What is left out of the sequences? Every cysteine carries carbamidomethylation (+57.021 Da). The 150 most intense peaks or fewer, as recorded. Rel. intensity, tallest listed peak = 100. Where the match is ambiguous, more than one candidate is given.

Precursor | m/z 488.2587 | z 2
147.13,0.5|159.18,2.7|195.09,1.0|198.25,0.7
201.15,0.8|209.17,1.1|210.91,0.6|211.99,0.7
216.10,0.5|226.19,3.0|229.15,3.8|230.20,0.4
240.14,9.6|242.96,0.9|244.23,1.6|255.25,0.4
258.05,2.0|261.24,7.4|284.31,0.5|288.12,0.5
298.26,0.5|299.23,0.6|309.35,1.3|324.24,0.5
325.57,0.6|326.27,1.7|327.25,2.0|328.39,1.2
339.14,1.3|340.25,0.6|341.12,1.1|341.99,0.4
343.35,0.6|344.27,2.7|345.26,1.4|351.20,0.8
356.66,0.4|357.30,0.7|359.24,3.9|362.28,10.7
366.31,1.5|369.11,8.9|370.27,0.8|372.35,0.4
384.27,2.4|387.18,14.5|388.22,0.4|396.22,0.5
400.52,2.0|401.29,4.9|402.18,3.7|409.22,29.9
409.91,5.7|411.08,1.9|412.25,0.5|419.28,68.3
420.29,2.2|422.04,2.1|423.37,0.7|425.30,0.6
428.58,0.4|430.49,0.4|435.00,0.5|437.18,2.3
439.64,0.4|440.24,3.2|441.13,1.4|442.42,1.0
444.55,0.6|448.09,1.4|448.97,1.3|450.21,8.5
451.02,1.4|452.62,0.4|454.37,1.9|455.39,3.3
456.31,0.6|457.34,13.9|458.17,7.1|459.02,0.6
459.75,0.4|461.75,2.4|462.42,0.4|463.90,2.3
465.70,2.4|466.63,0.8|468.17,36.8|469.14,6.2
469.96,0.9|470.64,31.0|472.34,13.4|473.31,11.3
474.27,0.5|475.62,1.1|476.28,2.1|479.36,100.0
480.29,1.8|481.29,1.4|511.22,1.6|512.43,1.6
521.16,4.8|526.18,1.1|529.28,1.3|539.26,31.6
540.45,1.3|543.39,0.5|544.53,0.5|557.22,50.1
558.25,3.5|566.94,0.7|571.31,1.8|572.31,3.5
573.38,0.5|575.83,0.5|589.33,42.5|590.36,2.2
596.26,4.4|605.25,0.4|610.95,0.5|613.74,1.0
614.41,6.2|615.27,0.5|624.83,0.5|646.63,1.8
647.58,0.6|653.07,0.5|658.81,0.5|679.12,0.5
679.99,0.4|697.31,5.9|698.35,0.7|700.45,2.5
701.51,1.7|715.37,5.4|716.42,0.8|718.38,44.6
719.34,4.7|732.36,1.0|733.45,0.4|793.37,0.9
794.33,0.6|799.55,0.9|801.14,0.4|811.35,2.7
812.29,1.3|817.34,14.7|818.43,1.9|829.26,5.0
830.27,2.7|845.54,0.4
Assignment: GTVEVAGTNK
Reliability: 99%
Modifications: none; Molecular formula: C40H70N12O16; Calculated monoisotopic mass: 974.5033 Da; Precursor error: -0.4 ppm; Order not fixed by the main ion series: G1-T2, V5-A6, N9-K10
Identified fragments: 261.24 is y2; 362.28 is y3; 419.28 is y4; 589.33 is y6; 718.38 is y7; 817.34 is y8; 409.22 is y8^2; 159.18 is b2; 387.18 is b4; 557.22 is b6; 614.41 is b7; 715.37 is b8; 344.27 is y3-18; 401.29 is y4-18; 472.34 is y5-18; 572.31 is y6-17; 700.45 is y7-18; 240.14 is b3-18; 369.11 is b4-18; 468.17 is b5-18; 539.26 is b6-18; 596.26 is b7-18; 697.31 is b8-18; 811.35 is b9-18; 359.24 is a4; 479.36 is p-18^2; 370.27 is b4-18 isotope; 388.22 is b4 isotope; 420.29 is y4 isotope; 469.14 is b5-18 isotope; 540.45 is b6-18 isotope; 558.25 is b6 isotope; 573.38 is y6-17 isotope; 590.36 is y6 isotope; 615.27 is b7 isotope; 698.35 is b8-18 isotope; 716.42 is b8 isotope; 719.34 is y7 isotope; 812.29 is b9-18 isotope; 818.43 is y8 isotope

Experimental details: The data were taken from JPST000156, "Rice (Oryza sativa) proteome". Organism: Oryza sativa. Sample details: material: undifferentiated cultured cells; extract: tryptic digest. Enzymatic digestion was performed using trypsin. Measured on LTQ Orbitrap. Low-resolution MS/MS; allow 0.5 m/z on fragment masses.